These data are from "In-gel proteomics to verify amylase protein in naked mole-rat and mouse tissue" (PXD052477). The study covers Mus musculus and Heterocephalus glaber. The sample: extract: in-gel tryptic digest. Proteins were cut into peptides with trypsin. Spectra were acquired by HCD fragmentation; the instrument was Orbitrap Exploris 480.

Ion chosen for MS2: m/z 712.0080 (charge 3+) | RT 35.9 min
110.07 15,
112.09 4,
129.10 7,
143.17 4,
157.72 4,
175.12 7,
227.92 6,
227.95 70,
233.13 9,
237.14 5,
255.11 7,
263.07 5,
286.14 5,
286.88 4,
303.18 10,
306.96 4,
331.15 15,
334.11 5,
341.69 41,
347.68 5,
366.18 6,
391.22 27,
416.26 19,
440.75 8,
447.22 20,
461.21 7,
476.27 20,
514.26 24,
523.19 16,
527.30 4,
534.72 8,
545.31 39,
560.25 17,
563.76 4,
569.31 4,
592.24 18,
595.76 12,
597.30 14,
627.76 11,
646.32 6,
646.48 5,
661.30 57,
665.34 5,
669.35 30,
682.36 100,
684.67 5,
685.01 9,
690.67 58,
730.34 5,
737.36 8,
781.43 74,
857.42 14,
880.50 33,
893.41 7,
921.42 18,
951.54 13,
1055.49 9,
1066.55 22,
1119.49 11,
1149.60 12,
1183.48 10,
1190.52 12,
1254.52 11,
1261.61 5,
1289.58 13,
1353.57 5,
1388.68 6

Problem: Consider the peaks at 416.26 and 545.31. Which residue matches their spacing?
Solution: The observed gap, 129.05, agrees with the residue mass of glutamate (E), 129.04.

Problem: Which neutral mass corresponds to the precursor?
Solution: (m/z − 1.00728) × 3 = 2133.002 Da.

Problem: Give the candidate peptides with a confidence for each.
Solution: DRLEM[Oxidation]PYM[Oxidation]DAVVHEIQR [confident]

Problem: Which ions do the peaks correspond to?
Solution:
y1: 175.12
y2: 303.18
y3: 416.26
y4: 545.31
y5: 682.36
y5(2+): 341.69
y6: 781.43
y6(2+): 391.22
y7: 880.50
y7(2+): 440.75
y8: 951.54
y8(2+): 476.27
y9: 1066.55
y12(2+): 737.36
b4: 514.26
b5: 661.30
b5(2+): 331.15
b7: 921.42
b7(2+): 461.21
b8(2+): 534.72
b9: 1183.48
b9(2+): 592.24
b10: 1254.52
b10(2+): 627.76
b11: 1353.57
y5-17: 665.34
y10-64: 1149.60
b2-17: 255.11
b5-64: 597.30
b7-64: 857.42
b11-64: 1289.58
precursor-64(3+): 690.67
internal-VH: 237.14
internal-M[Oxidation]D: 263.07
internal-M[Oxidation]DA: 334.11
internal-VHE: 366.18
internal-PYM[Oxidation]D: 523.19
H immonium: 110.07
R-17 immonium: 112.09

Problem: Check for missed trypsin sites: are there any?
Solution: n = 1; after R2.

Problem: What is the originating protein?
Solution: Cytochrome P450 2E1 (GW7_03412, G5B0T5, Heterocephalus glaber), residues 344 to 360 (other genes whose proteins hold it: 2).